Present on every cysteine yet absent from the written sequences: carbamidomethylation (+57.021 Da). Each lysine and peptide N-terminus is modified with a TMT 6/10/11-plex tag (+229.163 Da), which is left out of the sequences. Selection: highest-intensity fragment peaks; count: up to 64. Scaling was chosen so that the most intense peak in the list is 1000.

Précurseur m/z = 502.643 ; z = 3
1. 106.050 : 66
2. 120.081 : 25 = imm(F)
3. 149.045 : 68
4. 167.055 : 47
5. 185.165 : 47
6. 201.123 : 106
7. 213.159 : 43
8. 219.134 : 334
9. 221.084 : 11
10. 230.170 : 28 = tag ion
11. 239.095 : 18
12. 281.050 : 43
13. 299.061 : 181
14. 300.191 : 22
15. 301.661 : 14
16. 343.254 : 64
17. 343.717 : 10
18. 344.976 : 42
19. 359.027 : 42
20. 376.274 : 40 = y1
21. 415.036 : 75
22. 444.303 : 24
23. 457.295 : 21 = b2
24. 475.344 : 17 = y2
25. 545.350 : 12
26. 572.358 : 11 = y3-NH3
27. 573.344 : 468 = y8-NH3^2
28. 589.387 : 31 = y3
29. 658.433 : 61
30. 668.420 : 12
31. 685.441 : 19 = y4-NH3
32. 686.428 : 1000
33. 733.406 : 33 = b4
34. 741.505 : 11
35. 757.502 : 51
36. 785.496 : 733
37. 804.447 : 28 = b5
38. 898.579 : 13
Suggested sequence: NIFEAINVK
Assignment confidence: 0.98
Alternatives: none
Modifications: only the fixed ones | Chemical formula: C64[13C]8H118N14[15N]2O18 | Calculated mass: 1504.9019 Da | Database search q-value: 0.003

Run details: Biological source: Oceanidesulfovibrio marinus. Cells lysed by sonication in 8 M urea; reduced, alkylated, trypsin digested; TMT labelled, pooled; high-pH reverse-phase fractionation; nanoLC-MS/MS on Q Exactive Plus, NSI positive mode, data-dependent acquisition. Conditions of this sample: run type: fraction series; strain: CS1; material: cells. Proteins were cut into peptides with trypsin. The peptide ions were fragmented by HCD; the mass spectrometer was Q Exactive Plus.